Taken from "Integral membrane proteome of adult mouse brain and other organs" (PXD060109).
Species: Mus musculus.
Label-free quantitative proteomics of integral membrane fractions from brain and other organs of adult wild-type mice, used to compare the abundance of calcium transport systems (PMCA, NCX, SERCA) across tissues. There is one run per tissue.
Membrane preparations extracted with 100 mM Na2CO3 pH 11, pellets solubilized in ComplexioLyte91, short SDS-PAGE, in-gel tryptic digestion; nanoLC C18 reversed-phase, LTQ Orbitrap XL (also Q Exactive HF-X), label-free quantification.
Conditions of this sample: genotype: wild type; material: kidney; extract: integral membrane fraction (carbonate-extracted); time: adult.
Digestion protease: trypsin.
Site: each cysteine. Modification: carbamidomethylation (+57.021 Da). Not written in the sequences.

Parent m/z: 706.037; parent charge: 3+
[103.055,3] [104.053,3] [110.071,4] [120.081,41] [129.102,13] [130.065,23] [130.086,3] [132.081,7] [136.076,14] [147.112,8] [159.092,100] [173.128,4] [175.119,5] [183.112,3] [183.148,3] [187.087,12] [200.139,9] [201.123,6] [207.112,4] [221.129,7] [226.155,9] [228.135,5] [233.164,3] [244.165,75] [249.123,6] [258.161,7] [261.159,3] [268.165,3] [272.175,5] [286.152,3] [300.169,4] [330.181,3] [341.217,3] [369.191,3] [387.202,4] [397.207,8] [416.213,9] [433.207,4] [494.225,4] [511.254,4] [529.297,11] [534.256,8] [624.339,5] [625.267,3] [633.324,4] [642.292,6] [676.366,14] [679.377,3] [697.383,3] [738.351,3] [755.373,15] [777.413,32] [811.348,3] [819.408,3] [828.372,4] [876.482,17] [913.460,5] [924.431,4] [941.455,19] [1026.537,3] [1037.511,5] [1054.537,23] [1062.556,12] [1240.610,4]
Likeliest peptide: LPGLENMWLWVTFLGDPK
Reliability: 0.99
Molecular formula: C102H150N22O25S; Monoisotopic mass: 2115.0863 Da; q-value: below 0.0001; From protein: Glucose-6-phosphatase 3 (G6pc3, Q6NSQ9); Species: Mus musculus
What each peak is:
y(1)+: 147.112
y(2)+: 244.165
y(4)+: 416.213
y(5)+: 529.297
y(6)+: 676.366
y(7)+: 777.413
y(8)+: 876.482
y(9)+: 1062.556
b(3)+: 268.165
b(6)+: 624.339
b(7)+: 755.373
b(8)+: 941.455
b(9)+: 1054.537
b(10)+: 1240.610
y(1)-H2O+: 129.102
y(1)-NH3+: 130.086
y(2)-H2O+: 226.155
b(7)-NH3+: 738.351
b(8)-NH3+: 924.431
b(9)-NH3+: 1037.511
a(2)+: 183.148
a(8)+: 913.460
a(9)+: 1026.537
int. VT-CO: 173.128
int. VT-H2O: 183.112
int. VT: 201.123
int. TF-CO: 221.129
int. FL-CO: 233.164
int. TF: 249.123
int. WV-CO: 258.161
int. FL: 261.159
int. WL-CO: 272.175
int. WV: 286.152
int. WL: 300.169
int. WVT-H2O: 369.191
int. WVT: 387.202
int. PGLE: 397.207
int. FLGD: 433.207
int. PGLEN: 511.254
int. PGLENM: 642.292
imm M: 104.053
imm F: 120.081
imm W: 159.092